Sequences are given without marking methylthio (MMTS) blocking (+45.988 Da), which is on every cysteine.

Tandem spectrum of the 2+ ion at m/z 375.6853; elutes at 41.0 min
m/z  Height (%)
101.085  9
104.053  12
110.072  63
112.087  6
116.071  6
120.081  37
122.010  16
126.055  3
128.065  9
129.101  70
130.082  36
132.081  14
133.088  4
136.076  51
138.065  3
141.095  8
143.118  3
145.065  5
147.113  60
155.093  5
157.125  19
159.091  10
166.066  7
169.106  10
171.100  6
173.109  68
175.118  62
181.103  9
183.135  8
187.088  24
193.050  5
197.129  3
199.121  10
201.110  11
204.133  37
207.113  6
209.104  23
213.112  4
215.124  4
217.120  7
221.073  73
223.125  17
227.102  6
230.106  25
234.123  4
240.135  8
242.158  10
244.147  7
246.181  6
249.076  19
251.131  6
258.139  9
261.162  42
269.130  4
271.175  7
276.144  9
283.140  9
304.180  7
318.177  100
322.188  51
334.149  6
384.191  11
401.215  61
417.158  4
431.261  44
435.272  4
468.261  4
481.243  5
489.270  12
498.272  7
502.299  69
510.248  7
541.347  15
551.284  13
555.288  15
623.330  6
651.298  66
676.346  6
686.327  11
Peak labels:
* 147.113 = y1
* 204.133 = y2
* 318.177 = y4
* 431.261 = y5
* 502.299 = y6
* 651.298 = y7
* 249.076 = b2
* 129.101 = y1-H2O
Candidate: VCALGGGK
Match probability: 0.99
Molecular formula: C30H55N9O9S2; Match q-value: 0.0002; From protein: WD repeat-containing protein 1 (WDR1, O93277); Taxon: Gallus gallus; Stretches of unproven order: none
Looks chimeric with: IAHIMGPPER (3+), giving y1 175.118, b3 322.188, y3 401.215, b4 435.272, y5 555.288, b6 623.330, y6 686.327

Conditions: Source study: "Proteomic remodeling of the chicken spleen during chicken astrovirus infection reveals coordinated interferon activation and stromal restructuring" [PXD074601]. Sample from Gallus gallus. Conditions of this sample: strain: specific-pathogen-free White Leghorn; material: spleen; time: 4 days post-infection. Digestion of the proteins employed trypsin. Instrument used: Q Exactive.